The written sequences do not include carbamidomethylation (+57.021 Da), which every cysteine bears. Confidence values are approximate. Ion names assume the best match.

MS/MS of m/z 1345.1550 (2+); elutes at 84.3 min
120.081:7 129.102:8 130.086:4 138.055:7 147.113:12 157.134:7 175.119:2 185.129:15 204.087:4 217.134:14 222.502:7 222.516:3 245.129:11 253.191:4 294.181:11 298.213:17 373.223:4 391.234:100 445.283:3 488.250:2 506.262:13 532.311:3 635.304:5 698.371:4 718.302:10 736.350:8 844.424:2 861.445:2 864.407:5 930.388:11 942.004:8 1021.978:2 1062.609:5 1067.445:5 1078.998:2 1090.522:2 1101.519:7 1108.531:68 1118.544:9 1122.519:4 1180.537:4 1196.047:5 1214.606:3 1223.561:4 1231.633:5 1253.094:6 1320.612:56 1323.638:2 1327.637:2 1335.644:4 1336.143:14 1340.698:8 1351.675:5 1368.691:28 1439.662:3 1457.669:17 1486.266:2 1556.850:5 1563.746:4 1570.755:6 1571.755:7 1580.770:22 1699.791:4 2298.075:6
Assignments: [(147.113, "y1"), (294.181, "y2"), (391.234, "y3"), (506.262, "y4"), (635.304, "y5"), (736.350, "y6"), (864.407, "y7"), (1108.531, "y9"), (1223.561, "y10"), (1320.612, "y11"), (1457.669, "y12"), (1570.755, "y13"), (1699.791, "y14"), (1021.978, "y17^2"), (1078.998, "y18^2"), (1122.519, "y19^2"), (1196.047, "y20^2"), (185.129, "b2"), (298.213, "b3"), (445.283, "b4"), (532.311, "b5"), (861.445, "b8"), (1118.544, "b10"), (1231.633, "b11"), (1368.691, "b12"), (1580.770, "b14"), (2298.075, "b20"), (129.102, "y1-H2O"), (130.086, "y1-NH3"), (373.223, "y3-H2O"), (488.250, "y4-H2O"), (1090.522, "y9-H2O"), (1439.662, "y12-H2O"), (844.424, "b8-NH3"), (1101.519, "b10-NH3"), (1214.606, "b11-NH3"), (1351.675, "b12-NH3"), (1563.746, "b14-NH3"), (157.134, "a2"), (1340.698, "a12"), (1335.644, "precursor-H2O^2"), (1336.143, "precursor-NH3^2"), (217.134, "internal-PF-CO"), (245.129, "internal-PF"), (718.302, "internal-PFQTED"), (120.081, "Imm-F"), (1571.755, "y13 M+1")]
Candidates: {"ALLFSNNTQELHPDPFQTEDPFK with an M+1 precursor": "90%"}
Calculated mass: 2687.2867 Da
Backbone bonds with an ion: 19 of 22
Protein match: Epidermal growth factor receptor substrate 15-like 1 (EPS15L1, Q9UBC2)
Taxon: Homo sapiens

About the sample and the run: The sample analysed here came from Homo sapiens. Sample conditions: material: kidney tissue; method: LC-MS/MS, Q Exactive HF. Enzyme used for proteolysis: trypsin. The peptide ions were fragmented by HCD.